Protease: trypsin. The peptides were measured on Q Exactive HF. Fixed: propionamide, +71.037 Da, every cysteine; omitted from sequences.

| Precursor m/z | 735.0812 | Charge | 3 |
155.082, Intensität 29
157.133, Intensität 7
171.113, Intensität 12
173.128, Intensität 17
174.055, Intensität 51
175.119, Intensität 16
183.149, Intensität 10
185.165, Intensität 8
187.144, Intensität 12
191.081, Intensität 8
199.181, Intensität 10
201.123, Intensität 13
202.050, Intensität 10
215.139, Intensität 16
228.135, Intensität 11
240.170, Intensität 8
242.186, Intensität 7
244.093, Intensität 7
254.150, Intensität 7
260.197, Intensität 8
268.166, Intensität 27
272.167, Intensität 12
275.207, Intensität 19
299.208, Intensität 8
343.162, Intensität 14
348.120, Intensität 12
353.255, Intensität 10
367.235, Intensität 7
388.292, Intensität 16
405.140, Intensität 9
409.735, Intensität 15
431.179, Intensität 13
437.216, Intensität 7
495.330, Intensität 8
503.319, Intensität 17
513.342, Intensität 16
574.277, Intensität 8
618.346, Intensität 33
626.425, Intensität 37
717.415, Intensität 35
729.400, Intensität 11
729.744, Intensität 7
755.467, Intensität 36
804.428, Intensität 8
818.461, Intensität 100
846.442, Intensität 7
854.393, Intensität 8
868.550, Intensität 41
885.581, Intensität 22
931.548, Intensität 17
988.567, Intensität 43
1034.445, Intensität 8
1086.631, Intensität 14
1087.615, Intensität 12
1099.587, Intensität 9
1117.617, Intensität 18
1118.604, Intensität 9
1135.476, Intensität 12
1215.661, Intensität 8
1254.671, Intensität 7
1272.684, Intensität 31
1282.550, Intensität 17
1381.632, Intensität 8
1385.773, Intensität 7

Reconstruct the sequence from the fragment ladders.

At charge 3+, a precursor m/z of 735.0812 gives a neutral mass of 2202.222 Da.

y series | from C-terminus | start H2O + H+ (19.018):
y2 275.207: +256.189 = a gap consistent with K + K
y3 388.292: +113.085 = L/I
y4 503.319: +115.027 = D
y5 618.346: +115.027 = D
y6 717.415: +99.069 = V
y7 818.461: +101.046 = T
y8 931.548: +113.087 = L/I
y9 988.567: +57.019 = G
y10 1117.617: +129.050 = E
Going from the last y ion to the whole peptide (MH+): 1085.61 = unidentified residues

Beginning at a proton (1.007), read the b ions from the N-terminus:
b? 299.208: +298.201 = unidentified residues
b? 513.342: +214.134 = a gap consistent with L/I + T
b? 626.425: +113.083 = L/I
b? 755.467: +129.042 = E
b? 868.550: +113.083 = L/I
b? 1086.631: +218.081 = a gap consistent with A + M(+15.99), or M + S
b? 1215.661: +129.030 = E
b? 1272.684: +57.023 = G
b? 1385.773: +113.089 = L/I

Together the steps give <gap 298.201><gap 214.134>LEL<gap 218.081>EGLTVDDL<gap 256.189>, with each open stretch written as its mass. Mass does not tell L from I, so L stands for either.

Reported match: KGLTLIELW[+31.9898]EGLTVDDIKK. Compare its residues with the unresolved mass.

- KGL: calculated 298.200, observed 298.201
- TL: calculated 214.132, observed 214.134
- W[+31.9898]: calculated 218.069, observed 218.081
- KK: calculated 256.190, observed 256.189
Whole peptide: calculated 2202.215 Da, measured 2202.222.

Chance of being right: 90%
Identified fragments: 171.113 = internal GL | 173.128 = internal TV-CO | 187.144 = internal LT-CO | 201.123 = internal TV | 215.139 = internal LT | 242.186 = internal IK | 275.207 = y2+ | 299.208 = b3+ | 348.120 = internal W[+31.9898]E | 388.292 = y3+ | 405.140 = internal W[+31.9898]EG | 409.735 = y7++ | 431.179 = internal TVDD | 495.330 = b5-H2O+ | 503.319 = y4+ | 513.342 = b5+ | 618.346 = y5+ | 626.425 = b6+ | 717.415 = y6+ | 729.400 = p-NH3+++ | 755.467 = b7+ | 818.461 = y7+ | 868.550 = b8+ | 931.548 = y8+ | 988.567 = y9+ | 1086.631 = b9+ | 1117.617 = y10+ | 1215.661 = b10+ | 1254.671 = b11-H2O+ | 1272.684 = b11+ | 1385.773 = b12+